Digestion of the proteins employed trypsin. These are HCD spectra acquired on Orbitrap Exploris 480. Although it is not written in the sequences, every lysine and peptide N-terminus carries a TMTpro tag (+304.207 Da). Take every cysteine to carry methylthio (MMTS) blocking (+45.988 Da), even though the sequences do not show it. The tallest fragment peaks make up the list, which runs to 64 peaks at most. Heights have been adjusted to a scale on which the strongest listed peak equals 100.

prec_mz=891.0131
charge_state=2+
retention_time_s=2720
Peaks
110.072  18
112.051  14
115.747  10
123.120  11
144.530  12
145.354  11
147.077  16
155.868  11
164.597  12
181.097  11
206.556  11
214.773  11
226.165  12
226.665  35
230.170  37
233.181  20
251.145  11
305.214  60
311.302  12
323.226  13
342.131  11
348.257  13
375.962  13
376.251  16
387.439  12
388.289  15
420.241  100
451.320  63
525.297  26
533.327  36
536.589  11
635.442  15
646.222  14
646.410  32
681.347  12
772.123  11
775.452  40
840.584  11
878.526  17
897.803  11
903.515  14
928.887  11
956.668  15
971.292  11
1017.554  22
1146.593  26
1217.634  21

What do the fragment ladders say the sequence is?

The precursor's neutral mass is 1780.012 Da, given m/z 891.0131 and charge 2+.

y series (read from the C-terminus; start 19.018, water plus a proton):
y1 451.320: +432.302 = K(+304.21)
y3 635.442: +184.122 = maybe A + L/I; order not shown
y5 878.526: +243.084 = maybe D + Q, or E + N, or G + W; order not shown
From the final y ion to the full peptide (MH+): 902.49 = a stretch that the mass alone does not identify

Here is the b series, read from the N-terminus and starting from a proton (1.007):
b1 420.241: +419.234 = D with the terminal +304.21
b2 533.327: +113.086 = L/I
b3 646.410: +113.083 = L/I
b4 775.452: +129.042 = E
b5 903.515: +128.063 = Q
b6 1017.554: +114.039 = N
b7 1146.593: +129.039 = E
b8 1217.634: +71.041 = A
How far from the last b ion to MH+ minus water? 545.37 = maybe K(+304.21) + L/I; order not shown

Across the two ladders, b 1217.634 to the complement of y 451.320: 113.07 = L/I

Peptide match DILEQNEALK; calc. mass 1780.023 Da. The ladders do not distinguish L from I.

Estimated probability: 0.99
What each peak is: y1 +K at 451.32; y3 +AL at 635.44; y5 +NE at 878.53; b1 +D at 420.24; b2 +I at 533.33; b3 +L at 646.41; b4 +E at 775.45; b5 +Q at 903.52; b6 +N at 1017.55; b7 +E at 1146.59; b8 +A at 1217.63; cleaved tag at 305.21